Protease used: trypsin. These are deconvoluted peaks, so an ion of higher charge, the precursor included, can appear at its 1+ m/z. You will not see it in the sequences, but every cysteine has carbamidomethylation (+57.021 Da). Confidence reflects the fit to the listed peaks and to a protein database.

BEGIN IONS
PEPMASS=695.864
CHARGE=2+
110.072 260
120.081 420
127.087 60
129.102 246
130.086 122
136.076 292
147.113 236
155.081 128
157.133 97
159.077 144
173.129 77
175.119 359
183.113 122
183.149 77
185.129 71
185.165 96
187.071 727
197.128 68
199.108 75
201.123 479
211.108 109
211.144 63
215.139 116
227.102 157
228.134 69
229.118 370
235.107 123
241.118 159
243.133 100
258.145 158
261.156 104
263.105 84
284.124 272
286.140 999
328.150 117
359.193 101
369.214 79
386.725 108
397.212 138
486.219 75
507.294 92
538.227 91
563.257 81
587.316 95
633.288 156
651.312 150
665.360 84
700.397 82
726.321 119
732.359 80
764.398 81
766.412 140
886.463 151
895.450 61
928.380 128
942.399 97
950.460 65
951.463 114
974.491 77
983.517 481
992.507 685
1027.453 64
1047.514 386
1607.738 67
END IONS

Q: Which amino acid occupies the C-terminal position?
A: K = lysine.

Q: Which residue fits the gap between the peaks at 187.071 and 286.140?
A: The separation is 99.069, consistent with valine (V) at residue mass 99.068.

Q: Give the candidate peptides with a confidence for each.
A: DAVIPETSAFVNK
ID confidence: 0.99

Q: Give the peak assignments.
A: 120.081 = immonium F; 129.102 = y1-H2O; 130.086 = y1-NH3; 147.113 = y1; 159.077 = a2; 187.071 = b2; 258.145 = a3; 261.156 = y2; 286.140 = b3; 328.150 = int PET; 486.219 = int PETSA; 507.294 = y4; 633.288 = int PETSAF; 665.360 = y6; 766.412 = y7; 895.450 = y8; 974.491 = y9-H2O; 992.507 = y9

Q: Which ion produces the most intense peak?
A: It is b3 at m/z 286.140: the first 3 residues (DAV), charge 1+.